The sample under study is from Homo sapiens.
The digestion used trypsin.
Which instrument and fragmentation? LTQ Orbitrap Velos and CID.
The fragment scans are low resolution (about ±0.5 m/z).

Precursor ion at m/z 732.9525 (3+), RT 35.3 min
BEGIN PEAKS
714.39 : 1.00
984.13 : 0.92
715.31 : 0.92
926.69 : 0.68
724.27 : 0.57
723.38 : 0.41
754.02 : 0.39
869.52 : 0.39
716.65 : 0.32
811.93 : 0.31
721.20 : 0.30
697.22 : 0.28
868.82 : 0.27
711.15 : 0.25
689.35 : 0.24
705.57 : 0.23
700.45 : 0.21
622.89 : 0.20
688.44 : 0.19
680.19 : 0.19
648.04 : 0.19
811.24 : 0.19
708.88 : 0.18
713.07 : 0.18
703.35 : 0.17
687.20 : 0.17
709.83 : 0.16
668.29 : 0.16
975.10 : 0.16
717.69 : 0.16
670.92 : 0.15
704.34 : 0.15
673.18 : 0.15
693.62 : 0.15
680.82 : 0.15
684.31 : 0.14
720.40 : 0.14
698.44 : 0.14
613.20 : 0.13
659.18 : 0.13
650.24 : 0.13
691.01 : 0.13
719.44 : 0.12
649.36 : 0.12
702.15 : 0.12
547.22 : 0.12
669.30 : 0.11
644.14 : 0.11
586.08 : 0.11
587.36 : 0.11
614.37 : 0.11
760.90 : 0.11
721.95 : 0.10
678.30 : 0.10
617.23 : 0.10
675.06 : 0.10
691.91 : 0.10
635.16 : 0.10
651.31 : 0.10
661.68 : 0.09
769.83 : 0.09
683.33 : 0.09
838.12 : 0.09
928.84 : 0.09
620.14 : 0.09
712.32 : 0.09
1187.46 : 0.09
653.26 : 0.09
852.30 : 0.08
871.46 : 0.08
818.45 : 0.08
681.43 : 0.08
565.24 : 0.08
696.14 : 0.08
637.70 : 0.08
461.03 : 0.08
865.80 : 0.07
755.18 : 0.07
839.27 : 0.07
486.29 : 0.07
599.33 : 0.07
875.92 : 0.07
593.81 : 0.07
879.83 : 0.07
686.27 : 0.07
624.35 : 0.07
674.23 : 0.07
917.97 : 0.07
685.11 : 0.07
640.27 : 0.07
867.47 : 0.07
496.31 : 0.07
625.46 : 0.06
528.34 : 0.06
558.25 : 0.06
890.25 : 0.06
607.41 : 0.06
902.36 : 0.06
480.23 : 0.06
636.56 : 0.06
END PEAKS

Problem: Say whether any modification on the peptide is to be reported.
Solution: Modifications to report: none.

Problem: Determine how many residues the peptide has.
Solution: Peptide length = 19 residues.

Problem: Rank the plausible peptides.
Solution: DDDDDDFDDEEAEEKAPVK - 0.99

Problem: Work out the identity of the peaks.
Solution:
461.03,b4
565.24,y10 2+
599.33,b10 2+
622.89,y11 2+
673.18,b6-H2O
674.23,b6-H2O M+1
754.02,y13 2+
838.12,b7
868.82,y15 2+
871.46,y8
926.69,y16 2+
984.13,y17 2+